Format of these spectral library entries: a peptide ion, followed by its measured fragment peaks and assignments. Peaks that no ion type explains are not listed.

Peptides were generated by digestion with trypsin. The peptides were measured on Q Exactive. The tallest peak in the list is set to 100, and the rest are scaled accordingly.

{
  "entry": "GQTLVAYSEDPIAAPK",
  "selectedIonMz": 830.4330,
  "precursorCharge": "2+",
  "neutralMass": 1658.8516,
  "peaks": [[129.103, 3, "y1-H2O"], [136.076, 3, "imm Y"], [143.118, 1, "VA-CO internal"], [147.113, 4, "y1"], [169.061, 10, "b2-NH3"], [171.113, 1, "VA internal"], [183.150, 1, "PI-CO internal"], [185.165, 3, "LV-CO internal"], [186.088, 28, "b2"], [187.145, 7, "TL-CO internal"], [197.129, 3, "TL-H2O internal"], [211.145, 2, "PI internal"], [213.161, 3, "LV internal"], [215.140, 20, "TL internal"], [226.156, 5, "y2-H2O"], [240.136, 1, "AAP internal"], [244.167, 34, "y2"], [259.141, 1, "a3"], [269.125, 48, "b3-H2O"], [270.106, 7, "b3-NH3"], [282.183, 4, "PIA internal"], [287.136, 43, "b3"], [296.199, 6, "TLV-H2O internal"], [314.209, 12, "TLV internal"], [315.204, 15, "y3"], [332.110, 2, "SED internal"], [353.220, 11, "PIAA internal"], [372.226, 6, "a4"], [382.210, 32, "b4-H2O"], [385.247, 4, "TLVA internal"], [386.243, 15, "y4"], [397.209, 3, "DPIA internal"], [400.221, 16, "b4"], [481.279, 11, "b5-H2O"], [482.267, 4, "b5-NH3"], [495.174, 3, "YSED internal"], [499.288, 9, "b5"], [552.319, 8, "b6-H2O"], [570.325, 6, "b6"], [596.380, 59, "y6"], [711.405, 11, "y7"], [715.381, 3, "b7-H2O"], [733.395, 2, "b7"], [840.450, 13, "y8"], [927.482, 43, "y9"], [1090.547, 58, "y10"], [1143.579, 1, "y11-H2O"], [1161.584, 100, "y11"], [1260.655, 48, "y12"], [1373.739, 8, "y13"], [1474.794, 5, "y14"]]
}
P(correct): 99%

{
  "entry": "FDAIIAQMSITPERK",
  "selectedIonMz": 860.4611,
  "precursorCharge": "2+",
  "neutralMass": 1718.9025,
  "peaks": [[120.081, 13, "imm F"], [263.105, 17, "b2"], [334.141, 88, "b3"], [419.232, 45, "a4"], [447.228, 52, "b4"], [529.314, 22, "y4"], [693.898, 14, "y12(2+)"], [830.483, 22, "y7"], [961.513, 44, "y8"], [1089.578, 66, "y9"], [1160.605, 100, "y10"], [1273.701, 94, "y11"]]
}
P(correct): 99%

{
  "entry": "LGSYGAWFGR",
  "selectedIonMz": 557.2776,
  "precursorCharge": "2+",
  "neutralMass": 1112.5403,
  "peaks": [[86.097, 100, "imm L/I"], [112.088, 1, "imm R-NH3"], [120.082, 2, "imm F"], [136.076, 37, "imm Y"], [143.119, 12, "a2"], [145.062, 3, "GS internal"], [158.093, 1, "y1-NH3"], [159.092, 4, "imm W"], [171.114, 34, "b2"], [175.120, 11, "y1"], [205.098, 6, "FG internal"], [215.116, 2, "y2-NH3"], [221.093, 2, "YG internal"], [223.109, 28, "SY-CO internal"], [230.151, 2, "a3"], [232.142, 11, "y2"], [240.135, 10, "b3-H2O"], [251.102, 5, "SY internal"], [258.146, 19, "b3"], [290.115, 8, "GSY-H2O internal"], [292.130, 2, "YGA internal"], [308.125, 6, "GSY internal"], [315.147, 3, "GAW internal"], [362.183, 4, "y3-NH3"], [379.212, 14, "y3"], [428.711, 3, "y7(2+)"], [463.221, 4, "y8-H2O(2+)"], [491.736, 4, "y9-H2O(2+)"], [548.272, 4, "p-H2O(2+)"], [565.291, 29, "y4"], [636.328, 21, "y5"], [693.350, 86, "y6"], [856.414, 30, "y7"], [925.433, 1, "y8-H2O"], [943.448, 21, "y8"], [982.462, 4, "y9-H2O"], [1000.468, 48, "y9"]]
}
P(correct): 99%